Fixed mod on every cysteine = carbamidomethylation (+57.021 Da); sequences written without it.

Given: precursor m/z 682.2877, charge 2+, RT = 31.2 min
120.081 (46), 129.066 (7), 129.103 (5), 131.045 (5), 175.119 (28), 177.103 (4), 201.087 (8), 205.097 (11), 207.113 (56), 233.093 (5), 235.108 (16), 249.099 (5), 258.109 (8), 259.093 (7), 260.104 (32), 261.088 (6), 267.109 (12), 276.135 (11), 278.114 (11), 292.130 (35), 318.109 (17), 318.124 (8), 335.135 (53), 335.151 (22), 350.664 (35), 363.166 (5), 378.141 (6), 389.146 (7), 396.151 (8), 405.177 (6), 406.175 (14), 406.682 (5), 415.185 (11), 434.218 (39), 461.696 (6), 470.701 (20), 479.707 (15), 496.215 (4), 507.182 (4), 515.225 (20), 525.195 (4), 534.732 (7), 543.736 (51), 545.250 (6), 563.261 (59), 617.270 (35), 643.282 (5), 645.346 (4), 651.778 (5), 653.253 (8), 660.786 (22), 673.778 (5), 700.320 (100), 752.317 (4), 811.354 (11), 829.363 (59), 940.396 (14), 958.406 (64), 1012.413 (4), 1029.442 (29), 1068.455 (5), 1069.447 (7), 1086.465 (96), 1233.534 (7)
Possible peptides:
1. (carb)-SFGAEEHEVCR (confidence 0.99)
Modified residues: carbamylation on the N-terminus | Calculated mass: 1362.5623 Da | Error: -1.0 ppm | Share of listed intensity explained: 79% | Protein: Antigen peptide transporter 2 (TAP2, Q03519) | Position in protein: 344-354 | Observed mass: 1362.561 Da
Labelled peaks: 700.320: y5, 1086.465: y9, 958.406: y7, 563.261: y4, 829.363: y6, 335.135: b3, 543.736: y9^2, 120.081: F immonium, 434.218: y3, 617.270: y10^2, 350.664: y5^2, 260.104: b2-18, 175.119: y1, 335.151: y2, 470.701: y7-18^2, 479.707: y7^2, 406.175: b4, 940.396: y7-18, 267.109: internal-EH, 276.135: internal-FGA, 811.354: y6-18, 205.097: internal-FG, 278.114: b2, 415.185: y6^2, 396.151: internal-EEH, 318.124: y2-17, 258.109: internal-GAE, 201.087: internal-AE, 534.732: y9-18^2, 1233.534: y10, 1069.447: y9-17, 259.093: internal-EE, 389.146: internal-EVC, 129.066: internal-GA, 405.177: internal-FGAE, 378.141: internal-EEH-18, 545.250: y4-18, 1068.455: y9-18, 131.045: b1, 673.778: precursor-17^2, 249.099: internal-EH-18, 525.195: internal-EEHE, 1012.413: y8-17, 177.103: internal-FG-28

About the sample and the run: The sample was obtained from Homo sapiens. Experimental condition: clinical group: histologically normal; time: adult; material: CD4+ T cells; extract: basic reversed-phase peptide fractionation; method: basic reversed-phase fractionation, LTQ Orbitrap Elite; fraction: 06. Protein cleavage by trypsin. Precursors were fragmented using HCD.